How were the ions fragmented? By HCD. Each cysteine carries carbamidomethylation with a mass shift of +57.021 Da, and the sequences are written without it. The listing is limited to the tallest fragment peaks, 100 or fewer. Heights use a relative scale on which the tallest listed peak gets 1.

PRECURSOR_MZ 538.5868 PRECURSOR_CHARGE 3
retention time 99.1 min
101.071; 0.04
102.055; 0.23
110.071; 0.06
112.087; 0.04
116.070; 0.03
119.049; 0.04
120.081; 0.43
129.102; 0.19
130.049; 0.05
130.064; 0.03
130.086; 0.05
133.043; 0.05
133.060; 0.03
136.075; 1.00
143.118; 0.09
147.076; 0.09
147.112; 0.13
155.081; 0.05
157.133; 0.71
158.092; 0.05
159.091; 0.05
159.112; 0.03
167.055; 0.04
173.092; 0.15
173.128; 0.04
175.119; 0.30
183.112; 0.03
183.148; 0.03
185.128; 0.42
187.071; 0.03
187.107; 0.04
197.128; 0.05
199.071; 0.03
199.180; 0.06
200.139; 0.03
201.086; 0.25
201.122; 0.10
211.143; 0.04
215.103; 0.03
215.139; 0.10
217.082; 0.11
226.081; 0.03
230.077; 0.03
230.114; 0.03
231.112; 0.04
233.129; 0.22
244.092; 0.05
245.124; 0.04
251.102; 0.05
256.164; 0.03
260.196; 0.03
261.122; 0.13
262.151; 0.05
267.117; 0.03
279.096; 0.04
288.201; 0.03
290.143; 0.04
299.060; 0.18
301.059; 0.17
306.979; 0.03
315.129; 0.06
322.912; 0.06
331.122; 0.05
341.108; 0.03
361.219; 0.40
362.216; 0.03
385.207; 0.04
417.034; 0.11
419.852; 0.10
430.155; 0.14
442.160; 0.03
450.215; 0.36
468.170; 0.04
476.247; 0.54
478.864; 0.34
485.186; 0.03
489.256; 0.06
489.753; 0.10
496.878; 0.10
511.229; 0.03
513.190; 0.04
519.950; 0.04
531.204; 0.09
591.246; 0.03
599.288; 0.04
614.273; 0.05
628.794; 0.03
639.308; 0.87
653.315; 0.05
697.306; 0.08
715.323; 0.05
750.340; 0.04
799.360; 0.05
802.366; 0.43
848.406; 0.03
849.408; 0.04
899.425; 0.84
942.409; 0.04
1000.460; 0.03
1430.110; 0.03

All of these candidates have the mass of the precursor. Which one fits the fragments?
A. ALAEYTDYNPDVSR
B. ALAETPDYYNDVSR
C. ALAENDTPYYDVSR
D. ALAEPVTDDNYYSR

ALAENDTPYYDVSR, candidate C.

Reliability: 0.99
Peak identities: {"Y immonium": 136.075, "y5": 639.308, "y7": 899.425, "a2": 157.133, "y4": 476.247, "y6": 802.366, "b2": 185.128, "y3": 361.219, "y7^2": 450.215, "y1": 175.119, "internal AE": 201.086, "E immonium": 102.055, "internal PY-CO": 233.129, "internal AE-CO": 173.092, "internal AEND": 430.155, "internal PY": 261.122, "internal DT": 217.082, "b7-H2O": 697.306, "internal AEN": 315.129, "b6": 614.273, "y2": 262.151, "internal NDT": 331.122, "y1-NH3": 158.092, "b7": 715.323, "internal YD-CO": 251.102, "internal EN": 244.092, "internal VS": 187.107, "y2-NH3": 245.124, "R-NH3 immonium": 112.087, "b4": 385.207, "internal YD": 279.096, "internal ND": 230.077, "y8": 1000.460, "internal DT-H2O": 199.071, "internal EN-H2O": 226.081, "internal VS-CO": 159.112, "b3": 256.164, "y4-NH3^2": 230.114, "internal YYD": 442.160, "internal DV": 215.103}